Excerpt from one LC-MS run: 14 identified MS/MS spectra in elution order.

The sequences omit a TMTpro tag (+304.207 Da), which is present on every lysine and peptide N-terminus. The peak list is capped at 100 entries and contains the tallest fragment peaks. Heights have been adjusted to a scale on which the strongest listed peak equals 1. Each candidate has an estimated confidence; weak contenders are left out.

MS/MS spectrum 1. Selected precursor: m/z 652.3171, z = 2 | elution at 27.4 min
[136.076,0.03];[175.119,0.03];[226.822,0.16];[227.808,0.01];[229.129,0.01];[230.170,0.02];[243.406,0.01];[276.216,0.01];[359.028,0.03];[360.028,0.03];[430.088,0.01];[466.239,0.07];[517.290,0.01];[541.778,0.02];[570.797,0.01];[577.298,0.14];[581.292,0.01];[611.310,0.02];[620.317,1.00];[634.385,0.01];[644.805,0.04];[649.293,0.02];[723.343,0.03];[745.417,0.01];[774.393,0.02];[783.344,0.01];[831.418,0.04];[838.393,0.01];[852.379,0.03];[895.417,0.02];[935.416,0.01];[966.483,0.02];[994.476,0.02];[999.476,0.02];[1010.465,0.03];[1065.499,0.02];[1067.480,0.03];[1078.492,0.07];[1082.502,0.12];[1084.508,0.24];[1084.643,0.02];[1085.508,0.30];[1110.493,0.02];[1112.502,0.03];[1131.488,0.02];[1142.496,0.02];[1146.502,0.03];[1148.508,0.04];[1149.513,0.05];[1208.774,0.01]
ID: M[Oxidation]EQEGYAR - good
Precursor mass error: -0.2 ppm
Backbone bonds with an ion: 5 of 7
Assigned peaks: y1 (175.12) | y4 (466.24) | y6 (723.34) | y7 (852.38) | b2 (581.29) | b4 (838.39) | b5 (895.42) | y2-NH3 (229.13) | b2-CH4SO (517.29) | b4-CH4SO (774.39) | b5-CH4SO (831.42) | b6-CH4SO (994.48) | parent-CH4SO^2 (620.32) | imm. Y (136.08)

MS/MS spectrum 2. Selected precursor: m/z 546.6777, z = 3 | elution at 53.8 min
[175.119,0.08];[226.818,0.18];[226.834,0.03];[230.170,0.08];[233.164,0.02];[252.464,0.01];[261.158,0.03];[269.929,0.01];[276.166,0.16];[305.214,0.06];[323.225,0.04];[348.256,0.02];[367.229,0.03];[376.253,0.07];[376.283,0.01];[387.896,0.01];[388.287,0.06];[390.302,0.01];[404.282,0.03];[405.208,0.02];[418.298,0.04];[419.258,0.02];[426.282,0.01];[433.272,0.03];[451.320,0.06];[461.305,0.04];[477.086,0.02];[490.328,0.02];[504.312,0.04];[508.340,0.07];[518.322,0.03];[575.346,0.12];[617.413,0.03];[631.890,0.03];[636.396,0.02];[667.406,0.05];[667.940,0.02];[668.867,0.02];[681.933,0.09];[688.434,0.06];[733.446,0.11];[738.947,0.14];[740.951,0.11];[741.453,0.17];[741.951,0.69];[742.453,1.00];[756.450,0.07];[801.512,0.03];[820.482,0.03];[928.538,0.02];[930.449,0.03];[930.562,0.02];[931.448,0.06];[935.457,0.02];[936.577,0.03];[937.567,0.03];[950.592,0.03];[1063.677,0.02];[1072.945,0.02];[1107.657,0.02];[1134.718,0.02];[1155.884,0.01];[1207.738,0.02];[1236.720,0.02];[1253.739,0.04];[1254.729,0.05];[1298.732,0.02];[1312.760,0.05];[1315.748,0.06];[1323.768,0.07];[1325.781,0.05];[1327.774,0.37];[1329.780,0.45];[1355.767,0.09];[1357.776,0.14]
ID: AQALLKETR - good
Precursor mass error: -0.5 ppm
Backbone bonds with an ion: 8 of 8
Assigned peaks: y1 (175.12) | y2 (276.17) | y3 (405.21) | y4^2 (419.26) | y5 (950.59) | y6 (1063.68) | y7 (1134.72) | y8^2 (631.89) | b1 (376.25) | b2 (504.31) | b3 (575.35) | b4 (688.43) | b5 (801.51) | b6^2 (617.41) | b7^2 (681.93) | y4-NH3 (820.48) | a1 (348.26) | intact tag (305.21)

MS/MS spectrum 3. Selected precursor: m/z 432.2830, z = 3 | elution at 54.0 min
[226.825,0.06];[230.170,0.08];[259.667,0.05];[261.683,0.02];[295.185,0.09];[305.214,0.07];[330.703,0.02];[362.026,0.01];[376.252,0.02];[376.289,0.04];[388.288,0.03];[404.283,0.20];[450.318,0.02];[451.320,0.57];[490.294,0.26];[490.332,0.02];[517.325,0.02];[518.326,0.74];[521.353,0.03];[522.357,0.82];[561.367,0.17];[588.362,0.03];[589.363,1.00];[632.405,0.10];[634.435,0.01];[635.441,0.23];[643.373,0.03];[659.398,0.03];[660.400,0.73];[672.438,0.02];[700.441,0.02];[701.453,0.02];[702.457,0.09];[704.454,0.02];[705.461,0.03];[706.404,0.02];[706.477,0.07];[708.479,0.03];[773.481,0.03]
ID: VNAALAK - firm
Precursor mass error: +0.5 ppm
Backbone bonds with an ion: 6 of 6
Assigned peaks: y1 (451.32) | y2 (522.36) | y2^2 (261.68) | y3 (635.44) | y4 (706.48) | b1 (404.28) | b2 (518.33) | b3 (589.36) | b4 (660.40) | b5 (773.48) | b4-NH3 (643.37) | a1 (376.29) | a2 (490.33) | a3 (561.37) | a4 (632.41) | intact tag (305.21)

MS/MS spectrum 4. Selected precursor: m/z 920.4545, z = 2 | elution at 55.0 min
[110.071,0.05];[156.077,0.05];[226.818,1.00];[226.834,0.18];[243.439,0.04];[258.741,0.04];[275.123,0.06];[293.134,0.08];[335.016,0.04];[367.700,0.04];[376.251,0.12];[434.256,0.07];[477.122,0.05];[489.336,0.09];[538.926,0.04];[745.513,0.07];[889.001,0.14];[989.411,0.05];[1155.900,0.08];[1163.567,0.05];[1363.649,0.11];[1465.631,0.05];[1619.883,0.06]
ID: AILDSEDDAELAHH - good
Precursor mass error: -1.4 ppm
Backbone bonds with an ion: 6 of 13
Assigned peaks: y1 (156.08) | y2 (293.13) | b1 (376.25) | b2 (489.34) | b8 (1163.57) | b10 (1363.65) | y2-H2O (275.12) | imm. H (110.07)

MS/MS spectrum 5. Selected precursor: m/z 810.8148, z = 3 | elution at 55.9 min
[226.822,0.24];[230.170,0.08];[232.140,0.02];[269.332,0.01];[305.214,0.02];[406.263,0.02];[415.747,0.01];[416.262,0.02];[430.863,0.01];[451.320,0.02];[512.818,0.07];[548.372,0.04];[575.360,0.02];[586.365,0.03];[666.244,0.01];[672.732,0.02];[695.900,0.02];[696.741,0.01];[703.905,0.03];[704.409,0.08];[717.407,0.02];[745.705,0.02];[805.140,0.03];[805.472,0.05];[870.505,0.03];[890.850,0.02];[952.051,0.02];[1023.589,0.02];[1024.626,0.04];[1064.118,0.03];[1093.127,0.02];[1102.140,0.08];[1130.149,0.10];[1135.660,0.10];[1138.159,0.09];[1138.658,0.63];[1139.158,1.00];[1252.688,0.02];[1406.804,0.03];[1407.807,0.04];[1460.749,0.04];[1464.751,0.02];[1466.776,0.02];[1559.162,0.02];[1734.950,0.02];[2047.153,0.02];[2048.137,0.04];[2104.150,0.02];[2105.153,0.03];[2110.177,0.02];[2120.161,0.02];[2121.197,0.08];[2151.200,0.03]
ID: TKADQEKMGLALGR - good
Precursor mass error: -0.8 ppm
Backbone bonds with an ion: 7 of 13
Assigned peaks: y2 (232.14) | y4 (416.26) | y6 (586.37) | y7 (717.41) | y8^2 (575.36) | y10 (1406.80) | y10^2 (703.91) | b1 (406.26) | b4 (1024.63) | b4^2 (512.82) | b5-NH3 (1135.66) | parent-NH3^3 (805.14) | intact tag (305.21) | parent-NH3^3 isotope (805.47) | y10 isotope (1407.81)

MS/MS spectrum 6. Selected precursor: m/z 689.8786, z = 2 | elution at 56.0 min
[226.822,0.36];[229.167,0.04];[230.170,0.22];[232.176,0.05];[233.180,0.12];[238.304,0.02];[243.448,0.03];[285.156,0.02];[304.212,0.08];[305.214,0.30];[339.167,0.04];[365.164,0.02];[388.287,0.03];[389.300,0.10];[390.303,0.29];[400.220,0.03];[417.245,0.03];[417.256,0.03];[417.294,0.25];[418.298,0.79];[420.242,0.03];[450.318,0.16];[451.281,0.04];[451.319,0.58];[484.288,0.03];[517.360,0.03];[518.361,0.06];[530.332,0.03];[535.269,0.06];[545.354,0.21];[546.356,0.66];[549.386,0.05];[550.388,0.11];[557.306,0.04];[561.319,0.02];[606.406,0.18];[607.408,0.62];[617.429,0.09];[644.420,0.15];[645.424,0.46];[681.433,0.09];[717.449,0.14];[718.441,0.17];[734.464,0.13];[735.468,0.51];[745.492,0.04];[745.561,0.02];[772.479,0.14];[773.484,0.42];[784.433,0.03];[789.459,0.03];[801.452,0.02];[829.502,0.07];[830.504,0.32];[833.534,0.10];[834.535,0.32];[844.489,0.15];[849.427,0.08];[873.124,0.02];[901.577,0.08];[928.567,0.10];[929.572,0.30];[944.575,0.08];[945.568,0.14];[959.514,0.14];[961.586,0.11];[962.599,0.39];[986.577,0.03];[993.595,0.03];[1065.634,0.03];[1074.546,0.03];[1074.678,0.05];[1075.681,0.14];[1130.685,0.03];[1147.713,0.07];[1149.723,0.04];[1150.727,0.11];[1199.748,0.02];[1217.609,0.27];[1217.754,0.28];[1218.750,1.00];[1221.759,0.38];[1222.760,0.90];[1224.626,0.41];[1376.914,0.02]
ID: DDVSQIIER - good
Precursor mass error: +0.1 ppm
Backbone bonds with an ion: 4 of 8
Assigned peaks: y3 (417.25) | y4 (530.33) | y7 (844.49) | y8 (959.51) | b1 (420.24) | b2 (535.27) | b5 (849.43) | y3-NH3 (400.22) | intact tag (305.21)
Likely co-fragmented peptide: IQVQGVK (2+, m/z 690.45): y1 (451.32) | b2 (546.36) | y2 (550.39) | y3 (607.41) | b3 (645.42) | y4 (735.47) | b4 (773.48) | b5 (830.50) | y5 (834.54) | b6 (929.57) | y6 (962.60)

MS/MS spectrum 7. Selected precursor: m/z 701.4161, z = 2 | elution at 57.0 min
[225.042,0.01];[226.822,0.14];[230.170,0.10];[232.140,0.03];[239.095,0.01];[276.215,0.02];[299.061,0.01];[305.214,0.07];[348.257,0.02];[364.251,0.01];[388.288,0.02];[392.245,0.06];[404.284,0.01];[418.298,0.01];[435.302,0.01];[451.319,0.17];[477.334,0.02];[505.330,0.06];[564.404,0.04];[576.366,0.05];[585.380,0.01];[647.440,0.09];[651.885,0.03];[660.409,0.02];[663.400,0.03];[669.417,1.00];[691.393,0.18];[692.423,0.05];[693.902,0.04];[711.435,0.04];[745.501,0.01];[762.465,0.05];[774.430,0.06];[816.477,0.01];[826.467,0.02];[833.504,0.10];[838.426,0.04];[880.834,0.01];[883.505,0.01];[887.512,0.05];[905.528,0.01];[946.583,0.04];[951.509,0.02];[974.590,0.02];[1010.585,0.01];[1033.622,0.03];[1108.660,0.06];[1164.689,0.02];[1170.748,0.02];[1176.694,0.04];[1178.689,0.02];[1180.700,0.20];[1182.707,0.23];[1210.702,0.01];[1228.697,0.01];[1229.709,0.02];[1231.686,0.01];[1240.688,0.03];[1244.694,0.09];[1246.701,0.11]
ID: SLADM[Oxidation]IK - firm
Precursor mass error: -1.3 ppm
Backbone bonds with an ion: 6 of 6
Assigned peaks: y1 (451.32) | y2 (564.40) | y3 (711.44) | y4 (826.47) | y6 (1010.59) | b1 (392.25) | b2 (505.33) | b3 (576.37) | b4 (691.39) | b5 (838.43) | b6 (951.51) | y3-CH4SO (647.44) | y4-CH4SO (762.47) | y5-CH4SO (833.50) | y6-CH4SO (946.58) | b5-CH4SO (774.43) | b6-CH4SO (887.51) | a1 (364.25) | a2 (477.33) | a4 (663.40) | parent-CH4SO^2 (669.42) | intact tag (305.21)

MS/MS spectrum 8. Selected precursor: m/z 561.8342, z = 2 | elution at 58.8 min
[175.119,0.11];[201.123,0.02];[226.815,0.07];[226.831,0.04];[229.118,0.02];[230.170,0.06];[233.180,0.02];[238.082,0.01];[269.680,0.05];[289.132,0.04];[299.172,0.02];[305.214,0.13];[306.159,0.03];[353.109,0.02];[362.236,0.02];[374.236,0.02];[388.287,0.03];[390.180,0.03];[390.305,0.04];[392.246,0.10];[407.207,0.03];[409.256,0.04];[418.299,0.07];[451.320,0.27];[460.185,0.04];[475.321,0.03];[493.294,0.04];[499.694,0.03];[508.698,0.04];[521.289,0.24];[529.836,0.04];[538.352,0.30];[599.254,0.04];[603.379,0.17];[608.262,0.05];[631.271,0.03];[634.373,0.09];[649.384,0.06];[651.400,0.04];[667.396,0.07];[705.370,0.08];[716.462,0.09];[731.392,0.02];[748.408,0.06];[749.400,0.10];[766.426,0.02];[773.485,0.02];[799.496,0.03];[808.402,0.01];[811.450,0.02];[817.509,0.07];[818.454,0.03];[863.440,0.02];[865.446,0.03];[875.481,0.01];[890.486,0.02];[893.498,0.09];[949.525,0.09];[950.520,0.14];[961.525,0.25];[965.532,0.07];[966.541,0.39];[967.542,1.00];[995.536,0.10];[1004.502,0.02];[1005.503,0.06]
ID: IGQLTMR - good
Precursor mass error: -1.2 ppm
Backbone bonds with an ion: 6 of 6
Assigned peaks: y1 (175.12) | y2 (306.16) | y3 (407.21) | y6 (705.37) | b1 (418.30) | b2 (475.32) | b3 (603.38) | b4 (716.46) | b5 (817.51) | y2-NH3 (289.13) | y3-NH3 (390.18) | b5-H2O (799.50) | a1 (390.31) | intact tag (305.21)

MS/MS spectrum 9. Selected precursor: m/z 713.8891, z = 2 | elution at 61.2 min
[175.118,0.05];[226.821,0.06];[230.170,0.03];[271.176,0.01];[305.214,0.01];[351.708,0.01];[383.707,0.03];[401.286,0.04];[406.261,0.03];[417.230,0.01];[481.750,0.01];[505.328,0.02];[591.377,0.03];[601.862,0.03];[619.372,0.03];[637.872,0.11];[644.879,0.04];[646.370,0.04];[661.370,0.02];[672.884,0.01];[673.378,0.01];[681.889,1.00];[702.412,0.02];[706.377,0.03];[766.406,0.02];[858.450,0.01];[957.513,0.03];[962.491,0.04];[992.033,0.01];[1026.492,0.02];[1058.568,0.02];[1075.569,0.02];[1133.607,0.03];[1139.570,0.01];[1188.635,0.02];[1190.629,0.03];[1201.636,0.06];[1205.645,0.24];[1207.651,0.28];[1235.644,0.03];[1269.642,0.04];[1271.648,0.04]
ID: TVNM[Oxidation]MELIR - good
Precursor mass error: -0.6 ppm
Backbone bonds with an ion: 7 of 8
Assigned peaks: y1 (175.12) | y3 (401.29) | y5 (661.37) | b1 (406.26) | b2 (505.33) | b3 (619.37) | b4 (766.41) | b6 (1026.49) | b7 (1139.57) | y2-NH3 (271.18) | y7-CH4SO (858.45) | y8-CH4SO (957.51) | b4-CH4SO (702.41) | b6-CH4SO (962.49) | b7-CH4SO (1075.57) | a3 (591.38) | parent-CH4SO^2 (681.89) | intact tag (305.21)

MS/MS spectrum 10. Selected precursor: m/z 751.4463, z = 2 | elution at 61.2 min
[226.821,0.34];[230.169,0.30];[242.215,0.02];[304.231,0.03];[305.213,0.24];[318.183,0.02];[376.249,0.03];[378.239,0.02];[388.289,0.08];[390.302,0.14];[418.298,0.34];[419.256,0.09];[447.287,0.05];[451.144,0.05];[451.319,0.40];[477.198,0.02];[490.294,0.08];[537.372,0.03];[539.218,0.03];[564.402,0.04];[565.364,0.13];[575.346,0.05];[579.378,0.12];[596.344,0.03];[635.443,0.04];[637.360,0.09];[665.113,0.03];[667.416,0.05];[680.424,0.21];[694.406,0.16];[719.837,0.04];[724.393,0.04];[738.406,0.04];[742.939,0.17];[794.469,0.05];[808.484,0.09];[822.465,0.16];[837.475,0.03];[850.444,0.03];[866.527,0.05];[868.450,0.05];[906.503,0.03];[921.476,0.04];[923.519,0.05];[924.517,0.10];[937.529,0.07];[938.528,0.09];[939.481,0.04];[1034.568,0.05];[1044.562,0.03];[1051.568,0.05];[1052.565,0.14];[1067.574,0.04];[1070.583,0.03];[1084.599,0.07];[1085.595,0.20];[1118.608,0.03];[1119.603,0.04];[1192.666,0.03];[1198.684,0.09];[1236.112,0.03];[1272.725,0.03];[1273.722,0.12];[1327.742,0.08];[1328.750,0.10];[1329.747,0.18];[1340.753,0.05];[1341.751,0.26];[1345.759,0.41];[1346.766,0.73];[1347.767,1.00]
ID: LFEQTQK - firm
Precursor mass error: -1.1 ppm
Backbone bonds with an ion: 6 of 6
Assigned peaks: y1 (451.32) | y2 (579.38) | y3 (680.42) | y4 (808.48) | y5 (937.53) | y6 (1084.60) | b1 (418.30) | b2 (565.36) | b3 (694.41) | b4 (822.47) | b5 (923.52) | b6 (1051.57) | y6-NH3 (1067.57) | a1 (390.30) | a2 (537.37) | a4 (794.47) | parent-NH3^2 (742.94) | intact tag (305.21)

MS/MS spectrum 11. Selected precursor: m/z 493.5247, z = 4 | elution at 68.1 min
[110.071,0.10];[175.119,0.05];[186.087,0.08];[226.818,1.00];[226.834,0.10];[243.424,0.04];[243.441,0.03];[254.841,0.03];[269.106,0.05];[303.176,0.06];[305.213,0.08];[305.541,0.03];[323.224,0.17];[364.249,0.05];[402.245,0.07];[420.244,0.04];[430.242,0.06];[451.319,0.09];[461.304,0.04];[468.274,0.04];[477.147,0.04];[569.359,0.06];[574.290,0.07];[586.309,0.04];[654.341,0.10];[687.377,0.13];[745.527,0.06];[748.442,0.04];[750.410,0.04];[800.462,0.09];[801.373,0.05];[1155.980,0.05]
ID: ANVSQVMHIIGDVAGR - good
Precursor mass error: +0.2 ppm
Backbone bonds with an ion: 6 of 15
Assigned peaks: y1 (175.12) | y3 (303.18) | y4 (402.25) | y6 (574.29) | y7 (687.38) | y8 (800.46) | b8^2 (586.31) | imm. H (110.07) | intact tag (305.21)

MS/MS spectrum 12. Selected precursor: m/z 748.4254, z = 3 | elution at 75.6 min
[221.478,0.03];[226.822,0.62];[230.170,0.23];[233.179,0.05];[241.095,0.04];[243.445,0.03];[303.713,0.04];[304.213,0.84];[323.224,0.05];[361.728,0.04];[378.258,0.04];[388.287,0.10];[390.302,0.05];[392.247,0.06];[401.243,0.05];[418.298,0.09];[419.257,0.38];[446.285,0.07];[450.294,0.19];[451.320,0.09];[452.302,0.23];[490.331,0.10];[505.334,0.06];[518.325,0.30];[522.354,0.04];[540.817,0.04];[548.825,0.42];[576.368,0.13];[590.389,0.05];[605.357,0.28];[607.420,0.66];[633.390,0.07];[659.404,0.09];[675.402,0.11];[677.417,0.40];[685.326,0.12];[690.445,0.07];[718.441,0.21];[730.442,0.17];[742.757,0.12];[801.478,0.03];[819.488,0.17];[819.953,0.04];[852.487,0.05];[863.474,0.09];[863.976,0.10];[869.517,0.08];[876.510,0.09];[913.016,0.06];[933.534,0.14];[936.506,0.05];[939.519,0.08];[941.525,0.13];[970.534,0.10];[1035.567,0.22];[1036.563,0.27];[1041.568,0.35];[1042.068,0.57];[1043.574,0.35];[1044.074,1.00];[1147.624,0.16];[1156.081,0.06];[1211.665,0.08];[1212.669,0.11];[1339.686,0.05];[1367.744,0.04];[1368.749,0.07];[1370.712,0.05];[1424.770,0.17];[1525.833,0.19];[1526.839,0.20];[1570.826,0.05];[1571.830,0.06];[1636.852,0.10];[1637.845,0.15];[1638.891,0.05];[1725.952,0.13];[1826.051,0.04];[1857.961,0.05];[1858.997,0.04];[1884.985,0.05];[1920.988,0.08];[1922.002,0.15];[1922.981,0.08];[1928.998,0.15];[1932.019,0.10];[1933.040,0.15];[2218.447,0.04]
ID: NVSLTGGVDNLFDKR - firm
Precursor mass error: -1.0 ppm
Backbone bonds with an ion: 12 of 14
Assigned peaks: y2 (607.42) | y2^2 (304.21) | y3^2 (361.73) | y4 (869.52) | y6^2 (548.83) | y7 (1211.67) | y9 (1367.74) | y10 (1424.77) | y11 (1525.83) | y12 (1638.89) | y12^2 (819.95) | y13 (1725.95) | y13^2 (863.47) | y14^2 (913.02) | b1 (419.26) | b2 (518.33) | b3 (605.36) | b4 (718.44) | b5 (819.49) | b6 (876.51) | b7 (933.53) | b9 (1147.62) | b13 (1636.85) | y2-NH3 (590.39) | y4-NH3 (852.49) | b5-H2O (801.48) | a2 (490.33) | a4 (690.45) | parent-NH3^3 (742.76) | y13^2 isotope (863.98) | y7 isotope (1212.67) | y9 isotope (1368.75) | y11 isotope (1526.84) | b13 isotope (1637.85)

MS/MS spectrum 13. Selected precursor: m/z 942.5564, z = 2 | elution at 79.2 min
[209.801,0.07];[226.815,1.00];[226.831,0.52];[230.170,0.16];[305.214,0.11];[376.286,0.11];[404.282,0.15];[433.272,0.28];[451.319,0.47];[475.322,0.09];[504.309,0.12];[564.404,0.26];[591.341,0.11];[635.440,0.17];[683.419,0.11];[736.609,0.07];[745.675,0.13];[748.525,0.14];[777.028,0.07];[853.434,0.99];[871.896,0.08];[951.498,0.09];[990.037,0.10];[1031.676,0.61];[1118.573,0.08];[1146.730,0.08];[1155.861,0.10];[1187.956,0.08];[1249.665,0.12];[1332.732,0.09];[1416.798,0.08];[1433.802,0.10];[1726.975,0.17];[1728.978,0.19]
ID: QASFDPSVLAIK - firm
Precursor mass error: -1.6 ppm
Backbone bonds with an ion: 8 of 11
Assigned peaks: y1 (451.32) | y2 (564.40) | y3 (635.44) | y4 (748.53) | y7 (1031.68) | b1 (433.27) | b2 (504.31) | b3 (591.34) | b5 (853.43) | b9 (1249.67) | b11 (1433.80) | b8-H2O (1118.57) | intact tag (305.21)

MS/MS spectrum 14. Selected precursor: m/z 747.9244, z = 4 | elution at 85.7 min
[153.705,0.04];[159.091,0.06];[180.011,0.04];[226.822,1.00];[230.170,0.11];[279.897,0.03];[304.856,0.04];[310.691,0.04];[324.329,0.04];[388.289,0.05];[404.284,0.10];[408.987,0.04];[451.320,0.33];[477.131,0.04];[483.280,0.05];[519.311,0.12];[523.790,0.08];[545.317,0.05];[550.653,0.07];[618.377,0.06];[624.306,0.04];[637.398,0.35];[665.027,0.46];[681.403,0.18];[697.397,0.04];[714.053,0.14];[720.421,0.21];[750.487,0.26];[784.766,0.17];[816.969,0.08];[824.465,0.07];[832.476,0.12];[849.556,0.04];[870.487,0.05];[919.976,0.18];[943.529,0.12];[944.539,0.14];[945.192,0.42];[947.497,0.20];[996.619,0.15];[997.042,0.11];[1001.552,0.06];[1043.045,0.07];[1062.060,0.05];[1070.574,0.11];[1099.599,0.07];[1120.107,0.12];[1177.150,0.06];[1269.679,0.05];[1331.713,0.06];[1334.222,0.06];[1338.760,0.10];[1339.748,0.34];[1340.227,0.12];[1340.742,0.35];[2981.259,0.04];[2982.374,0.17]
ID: VDVVDDKRNPMDFVLWK - firm
Precursor mass error: -1.3 ppm
Backbone bonds with an ion: 11 of 16
Assigned peaks: y1 (451.32) | y2 (637.40) | y3 (750.49) | y4 (849.56) | y5 (996.62) | y8 (1339.75) | y11^3 (681.40) | b1 (404.28) | b2 (519.31) | b3 (618.38) | b5 (832.48) | b6 (947.50) | b9^3 (550.65) | b12^2 (997.04) | b12^3 (665.03) | b13^2 (1070.57) | b13^3 (714.05) | b14^2 (1120.11) | b15^3 (784.77) | b16^2 (1269.68) | y2-NH3^2 (310.69) | y14-H2O^2 (1177.15) | b9-NH3^2 (816.97) | b13-NH3^2 (1062.06) | imm. W (159.09) | y8 isotope (1340.74)

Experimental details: The enzyme used for digestion was trypsin. Data were collected on Orbitrap Fusion Lumos.